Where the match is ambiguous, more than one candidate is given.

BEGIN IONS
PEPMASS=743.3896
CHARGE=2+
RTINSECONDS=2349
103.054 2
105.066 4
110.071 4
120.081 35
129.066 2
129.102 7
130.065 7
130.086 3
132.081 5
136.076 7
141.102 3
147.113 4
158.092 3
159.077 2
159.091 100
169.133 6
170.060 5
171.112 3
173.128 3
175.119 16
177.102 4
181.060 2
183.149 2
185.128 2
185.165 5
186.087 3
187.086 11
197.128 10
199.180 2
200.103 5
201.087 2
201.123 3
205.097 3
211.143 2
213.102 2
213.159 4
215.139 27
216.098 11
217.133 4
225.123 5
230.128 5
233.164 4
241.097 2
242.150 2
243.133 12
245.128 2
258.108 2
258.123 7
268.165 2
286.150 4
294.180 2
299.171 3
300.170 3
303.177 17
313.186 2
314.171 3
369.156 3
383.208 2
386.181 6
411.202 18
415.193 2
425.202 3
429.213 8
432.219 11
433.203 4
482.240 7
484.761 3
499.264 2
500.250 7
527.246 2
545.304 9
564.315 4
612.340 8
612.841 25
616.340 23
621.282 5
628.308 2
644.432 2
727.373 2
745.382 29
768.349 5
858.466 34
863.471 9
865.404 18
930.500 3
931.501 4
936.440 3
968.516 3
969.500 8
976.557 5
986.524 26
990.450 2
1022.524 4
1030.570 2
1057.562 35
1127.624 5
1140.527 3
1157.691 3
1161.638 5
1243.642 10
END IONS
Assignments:
  159.091 imm(W)
  1057.562 y9
  858.466 y7
  745.382 y6
  215.139 a2
  986.524 y8
  616.340 y5
  411.202 b3-H2O
  303.177 y2
  175.119 y1
  243.133 b2
  432.219 y3
  1243.642 y10
  545.304 y4
  429.213 b3
  969.500 y8-NH3
  258.123 internal WA
  500.250 b4
  482.240 b4-H2O
  386.181 internal WAQ
  225.123 b2-H2O
  230.128 internal WA-CO
  200.103 internal AQ
  286.150 y2-NH3
  484.761 y8-H2O^2+
  158.092 y1-NH3
  968.516 y8-H2O
  300.170 internal LW
  314.171 internal LEA
  242.150 internal QL
  727.373 y6-H2O
  628.308 b5
  415.193 y3-NH3
  499.264 internal LWAQ
  201.087 internal EA
  313.186 internal AQL
  258.108 internal EQ
  185.128 internal AL
Peptide matches:
#1 ELWAQLEALEQR | very strong
Mods: none | Theoretical neutral mass: 1484.7623 Da | Matched intensity: 59% | Precursor neutral mass: 1484.765 Da

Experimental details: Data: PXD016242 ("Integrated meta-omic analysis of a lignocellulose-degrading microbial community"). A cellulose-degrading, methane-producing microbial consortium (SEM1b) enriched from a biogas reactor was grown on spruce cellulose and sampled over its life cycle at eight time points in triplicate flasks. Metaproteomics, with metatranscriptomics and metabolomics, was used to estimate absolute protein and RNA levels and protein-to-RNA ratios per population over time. Proteins were subjected to digestion with trypsin. Spectra were recorded on Q Exactive using HCD fragmentation.